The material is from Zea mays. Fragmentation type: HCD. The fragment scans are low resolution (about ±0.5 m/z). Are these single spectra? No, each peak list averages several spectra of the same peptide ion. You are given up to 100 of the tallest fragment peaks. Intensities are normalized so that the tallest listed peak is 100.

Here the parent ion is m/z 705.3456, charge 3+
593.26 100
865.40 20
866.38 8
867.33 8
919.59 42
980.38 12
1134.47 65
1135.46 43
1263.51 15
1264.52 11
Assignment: LYMDSLKEPGDSGKPYSAR
Estimated confidence: 90%
Other candidates: none close
Chemical formula: C92H144N24O31S
Calculated monoisotopic mass: 2113.0150 Da
Order not shown by the fragments: L1-Y2, M3-K7, E8-D11, S12-K14, P15-R19
Peak assignments: 593.26 [y5], 865.40 [y8], 1263.51 [y12], 919.59 [y17^2+], 980.38 [y9 or b8], 1134.47 [y11 or b10], 866.38 [y8 iso1], 1264.52 [y12 iso1]